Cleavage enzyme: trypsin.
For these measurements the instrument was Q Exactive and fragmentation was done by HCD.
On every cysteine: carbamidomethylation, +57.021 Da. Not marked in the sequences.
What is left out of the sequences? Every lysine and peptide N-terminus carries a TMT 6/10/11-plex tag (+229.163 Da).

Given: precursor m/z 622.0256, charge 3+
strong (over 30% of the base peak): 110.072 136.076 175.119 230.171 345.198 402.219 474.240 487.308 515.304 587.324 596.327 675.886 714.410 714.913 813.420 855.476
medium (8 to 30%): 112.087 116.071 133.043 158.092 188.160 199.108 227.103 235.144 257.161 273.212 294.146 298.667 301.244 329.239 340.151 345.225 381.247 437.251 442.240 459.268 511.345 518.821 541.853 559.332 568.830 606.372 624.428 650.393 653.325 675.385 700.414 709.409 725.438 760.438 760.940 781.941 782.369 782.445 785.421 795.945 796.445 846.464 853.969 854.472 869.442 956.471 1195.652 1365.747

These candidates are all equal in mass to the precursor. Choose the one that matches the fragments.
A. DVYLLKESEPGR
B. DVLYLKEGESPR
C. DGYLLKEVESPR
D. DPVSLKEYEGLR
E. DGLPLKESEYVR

Answer: E
How many b and y ions does each candidate match? 3 for A, 3 for B, 6 for C, 4 for D and 14 for E.

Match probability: 99%
Peak annotations: imm(R-NH3) 112.09; imm(Y) 136.08; y1-NH3 158.09; y1 175.12; intact tag 230.17; y2-NH3 257.16; b1 345.20; GLPL internal 381.25; b2 402.22; y3 437.25; a3 487.31; b3 515.30; b6^2+ 541.85; b7^2+ 606.37; y5 653.33; y9^2+ 675.39; y9^2+ isotope 675.89; b9^2+ 714.41; b9^2+ isotope 714.91; b5 725.44; y11^2+ 760.44; y11^2+ isotope 760.94; y6 782.37; b10^2+ 795.95; b10^2+ isotope 796.45